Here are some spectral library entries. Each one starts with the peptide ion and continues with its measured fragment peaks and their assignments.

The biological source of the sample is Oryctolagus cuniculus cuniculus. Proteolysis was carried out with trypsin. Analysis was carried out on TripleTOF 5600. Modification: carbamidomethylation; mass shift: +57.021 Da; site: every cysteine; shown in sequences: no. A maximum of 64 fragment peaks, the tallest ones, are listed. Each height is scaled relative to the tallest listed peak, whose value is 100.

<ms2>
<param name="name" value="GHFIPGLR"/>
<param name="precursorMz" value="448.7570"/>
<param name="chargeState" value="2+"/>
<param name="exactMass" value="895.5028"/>
<x>110.071 120.081 122.074 129.101 136.076 150.069 155.081 167.092 175.121 178.064 195.088 212.102 215.137 227.107 240.128 240.171 246.129 249.113 258.116 260.202 264.132 268.170 279.125 280.114 285.187 288.200 292.129 324.159 328.154 328.198 342.155 343.016 345.018 357.236 362.194 379.216 382.241 392.203 408.215 420.247 421.177 425.251 431.240 442.278 445.215 472.253 555.349 569.357 570.341 577.310 583.353 600.379 615.354 653.294 680.425 682.391 682.446 697.432 700.293 702.430 724.380 810.517 973.583 974.559</x>
<h>26.1 37.4 15.4 18.1 22.1 11.0 13.8 15.4 27.6 27.7 91.1 9.9 20.7 9.8 10.7 8.4 17.9 8.4 13.9 9.8 14.1 8.5 8.4 8.4 8.4 12.3 12.6 15.5 10.9 13.6 37.8 14.1 9.8 12.6 9.8 9.4 8.9 14.0 14.1 12.3 7.0 52.1 16.9 80.9 8.4 11.3 19.5 24.4 8.4 16.7 8.6 12.2 7.3 8.4 8.4 7.0 7.0 90.1 6.8 100.0 14.0 14.6 11.2 7.1</h>
<label>"Imm-H" "Imm-F" "" "" "" "" "PG internal" "a2" "y1" "" "b2" "" "" "" "" "" "" "" "" "" "" "" "" "" "" "y2" "" "" "" "y3-NH3" "b3" "" "" "" "" "" "" "" "" "y7^2" "" "y4-NH3" "" "y4" "" "" "" "" "" "" "" "" "" "" "" "" "" "" "" "y6" "" "" "" ""</label>
</ms2>
Probability correct: 0.99

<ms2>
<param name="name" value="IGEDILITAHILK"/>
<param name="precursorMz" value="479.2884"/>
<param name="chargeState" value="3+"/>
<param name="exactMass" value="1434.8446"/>
<x>102.053 110.071 120.079 129.102 130.087 141.064 147.115 159.076 171.110 178.133 181.107 187.072 199.071 199.181 201.124 209.101 223.154 227.069 227.138 227.173 229.120 230.113 239.174 245.077 251.149 255.136 260.197 282.156 284.086 292.140 300.163 302.099 310.152 310.212 322.185 340.148 342.202 346.224 358.158 364.237 369.181 370.161 373.281 381.246 387.187 395.241 399.221 415.181 423.235 482.259 483.246 500.274 508.324 510.339 528.268 536.321 554.325 581.367 621.405 649.406 682.428 762.491 795.510 908.589</x>
<h>9.8 44.6 10.3 10.9 9.0 15.7 10.4 19.7 14.6 16.0 8.0 42.0 6.9 22.9 53.4 21.1 37.0 12.9 9.4 17.1 14.5 7.3 6.7 27.9 31.9 8.6 10.9 6.9 8.0 8.7 6.7 97.9 100.0 6.8 32.5 7.8 9.7 16.9 9.1 12.8 13.8 14.7 14.6 7.1 27.3 49.2 9.8 47.9 80.6 10.3 17.1 22.4 42.1 26.8 17.5 90.4 6.8 13.5 11.8 34.3 68.4 7.5 63.6 45.0</h>
<label>"" "Imm-H" "" "y1-H2O" "y1-NH3" "" "y1" "" "b2" "" "" "" "" "" "" "" "" "" "" "" "" "" "" "" "" "" "y2" "" "GED-H2O internal" "TAH-H2O internal" "" "GED internal" "TAH internal" "" "AHI internal" "" "DIL internal" "" "" "HIL internal" "" "" "y3" "" "a4" "" "" "b4" "ITAH internal" "" "" "a5" "" "y4" "b5" "" "" "y5" "" "" "y6" "" "y7" "y8"</label>
</ms2>
Probability correct: 0.99

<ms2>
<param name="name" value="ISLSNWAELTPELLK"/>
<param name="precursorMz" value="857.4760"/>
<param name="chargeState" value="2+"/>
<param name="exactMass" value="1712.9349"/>
<x>120.081 129.103 130.087 136.076 147.115 159.092 173.130 183.115 199.108 201.087 201.126 202.083 215.139 225.125 227.102 243.134 253.121 258.128 260.200 270.147 273.135 284.115 288.157 296.198 301.129 302.144 312.193 314.178 315.167 326.176 328.152 340.186 367.162 372.171 373.282 384.190 387.167 388.165 397.208 415.218 425.278 441.234 442.176 453.273 456.227 501.225 525.249 553.273 570.279 588.275 599.375 638.319 656.337 666.354 684.328 700.426 753.389 813.504 866.482 942.552 1013.592 1199.665 1313.707 1400.747</x>
<h>14.4 6.5 6.6 8.1 8.6 18.0 20.3 11.6 19.9 7.8 30.9 8.8 11.2 7.0 61.4 7.1 6.4 7.3 12.8 10.8 9.8 9.5 10.9 13.8 9.4 6.2 9.9 8.8 6.5 6.1 15.5 80.8 6.2 6.1 17.1 8.8 6.8 18.2 7.2 9.4 12.6 13.8 7.5 13.8 7.0 8.4 6.8 20.3 8.3 8.9 100.0 7.0 11.0 7.7 13.6 31.0 17.3 17.8 11.5 21.1 50.4 13.0 7.8 12.3</h>
<label>"" "y1-H2O" "y1-NH3" "" "y1" "Imm-W" "a2" "b2-H2O" "TP internal" "AE internal" "b2" "SN internal" "LT internal" "EL-H2O internal" "PE internal" "EL internal" "" "" "y2" "SLS-H2O internal" "NW-CO internal" "" "SLS internal" "b3-H2O" "NW internal" "" "LTP internal" "" "LSN internal" "" "TPE internal" "PEL internal" "" "NWA internal" "y3" "" "WAE internal" "SNW internal" "" "AELT internal" "" "ELTP internal" "" "PELL internal" "" "" "" "" "" "" "y5" "" "" "" "b6-NH3" "y6" "" "y7" "" "y8" "y9" "y10" "y11" "y12"</label>
</ms2>
Probability correct: 0.99

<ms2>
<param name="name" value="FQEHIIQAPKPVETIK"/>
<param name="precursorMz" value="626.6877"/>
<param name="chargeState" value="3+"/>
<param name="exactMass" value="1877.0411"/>
<x>110.072 120.080 129.102 130.086 147.110 165.103 169.134 197.128 221.103 223.157 226.155 239.110 242.082 249.098 251.150 259.109 260.195 267.110 276.135 326.172 346.223 350.136 361.242 362.187 364.236 378.141 380.196 395.169 405.183 409.211 422.267 423.161 427.216 490.287 491.218 492.297 493.266 497.216 507.198 508.251 514.234 522.296 542.237 551.311 563.327 589.353 621.337 652.367 655.320 668.411 686.408 692.378 723.404 740.416 765.452 768.408 801.963 814.498 896.469 911.550 967.496 982.589 1223.731 1878.050</x>
<h>41.4 83.7 53.2 26.2 24.8 32.4 32.0 28.2 17.2 24.1 64.7 10.1 10.6 34.3 23.7 19.8 13.0 69.8 28.6 64.2 14.5 10.2 19.6 13.6 10.7 27.2 51.8 12.6 22.4 46.8 10.9 13.9 51.2 22.2 10.1 10.2 10.8 10.1 16.5 11.6 32.1 12.2 79.5 15.2 12.2 10.1 23.9 14.9 87.6 15.6 100.0 11.5 11.6 10.1 15.4 45.6 10.4 17.5 26.9 50.1 36.8 15.7 20.9 16.3</h>
<label>"Imm-H" "Imm-F" "y1-H2O" "y1-NH3" "y1" "" "PV-CO internal" "PV internal" "" "" "PK internal" "" "" "EH-H2O internal" "HI internal" "b2-NH3" "y2" "EH internal" "b2" "PVE internal" "" "" "y3" "" "HII internal" "" "" "QEH internal" "b3" "" "" "" "PVET internal" "y4" "" "" "" "" "" "QEHI internal" "" "" "b4" "" "" "y5" "" "PKPVET internal" "b5" "y6-H2O" "y6" "" "" "" "" "b6" "y14^2" "y7" "b7" "y8" "b8" "y9" "y11" "prec"</label>
</ms2>
Probability correct: 0.99